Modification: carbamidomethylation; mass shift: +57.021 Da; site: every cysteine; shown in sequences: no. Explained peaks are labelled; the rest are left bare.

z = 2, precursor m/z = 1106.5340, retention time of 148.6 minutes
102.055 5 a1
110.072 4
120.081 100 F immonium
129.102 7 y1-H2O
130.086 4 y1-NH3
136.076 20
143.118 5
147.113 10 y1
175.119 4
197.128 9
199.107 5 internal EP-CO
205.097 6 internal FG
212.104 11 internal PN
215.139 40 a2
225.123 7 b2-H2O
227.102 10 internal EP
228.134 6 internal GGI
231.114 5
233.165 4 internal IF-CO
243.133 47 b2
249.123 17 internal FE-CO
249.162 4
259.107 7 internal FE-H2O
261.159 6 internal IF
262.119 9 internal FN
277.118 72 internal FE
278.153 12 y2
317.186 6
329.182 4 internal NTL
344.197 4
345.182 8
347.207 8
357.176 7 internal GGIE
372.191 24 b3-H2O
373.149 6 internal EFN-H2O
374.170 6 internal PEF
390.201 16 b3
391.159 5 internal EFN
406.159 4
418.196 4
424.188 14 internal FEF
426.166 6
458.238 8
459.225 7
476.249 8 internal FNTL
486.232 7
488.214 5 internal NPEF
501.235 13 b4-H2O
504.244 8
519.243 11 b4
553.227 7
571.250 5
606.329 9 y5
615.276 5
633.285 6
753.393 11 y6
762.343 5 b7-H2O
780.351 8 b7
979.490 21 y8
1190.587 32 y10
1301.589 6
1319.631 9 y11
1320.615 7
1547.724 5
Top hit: EIFEFGGIEPNPEFNTLMK
Certainty: secure, 99%
PTMs: none | Elemental formula: C102H150N22O31S | Calculated mass: 2211.0558 Da | Cleavages seen: 11 of 18 | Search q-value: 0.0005 | Order not shown by the fragments: E1-I2, F5-G7, P10-N11, P12-E13, N15-L17

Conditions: For digestion, trypsin was used. Measured on Q Exactive (HCD).